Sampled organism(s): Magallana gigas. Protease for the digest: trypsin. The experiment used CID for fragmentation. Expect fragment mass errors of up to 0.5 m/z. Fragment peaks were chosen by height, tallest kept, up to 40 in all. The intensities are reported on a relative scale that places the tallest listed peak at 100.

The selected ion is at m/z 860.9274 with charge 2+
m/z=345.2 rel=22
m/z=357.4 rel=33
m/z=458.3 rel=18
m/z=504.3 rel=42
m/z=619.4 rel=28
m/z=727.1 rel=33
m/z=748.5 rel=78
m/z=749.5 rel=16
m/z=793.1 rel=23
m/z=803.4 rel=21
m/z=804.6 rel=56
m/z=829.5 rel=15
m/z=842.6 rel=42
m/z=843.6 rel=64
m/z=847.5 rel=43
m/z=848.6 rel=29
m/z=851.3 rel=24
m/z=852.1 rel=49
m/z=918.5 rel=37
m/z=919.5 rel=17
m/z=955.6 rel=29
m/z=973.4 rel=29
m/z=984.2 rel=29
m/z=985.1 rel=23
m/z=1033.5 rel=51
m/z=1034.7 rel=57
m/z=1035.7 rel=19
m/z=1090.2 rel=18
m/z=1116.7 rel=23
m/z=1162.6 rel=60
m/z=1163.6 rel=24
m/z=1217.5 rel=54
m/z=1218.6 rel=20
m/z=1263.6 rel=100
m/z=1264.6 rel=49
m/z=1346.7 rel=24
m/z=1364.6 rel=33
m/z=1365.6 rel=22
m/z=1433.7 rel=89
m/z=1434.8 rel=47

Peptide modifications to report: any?
Yes. On the peptide: propionamide on C2.

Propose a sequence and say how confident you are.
{"LC[Propionamide]GLTEDAVEDFPKI": 0.90}

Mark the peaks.
357.4 [y3], 504.3 [y4], 619.4 [y5], 748.5 [y6], 847.5 [y7], 918.5 [y8], 1033.5 [y9], 1162.6 [y10], 1263.6 [y11], 1433.7 [y13], 804.6 [y14++], 345.2 [b3], 458.3 [b4], 803.4 [b7], 973.4 [b9], 1217.5 [b11], 1364.6 [b12], 829.5 [y7-H2O], 955.6 [b9-H2O], 1346.7 [b12-H2O], 852.1 [precursor-H2O++], 749.5 [y6 iso1], 848.6 [y7 iso1], 919.5 [y8 iso1], 1163.6 [y10 iso1], 1218.6 [b11 iso1], 1264.6 [y11 iso1], 1365.6 [b12 iso1], 1434.8 [y13 iso1]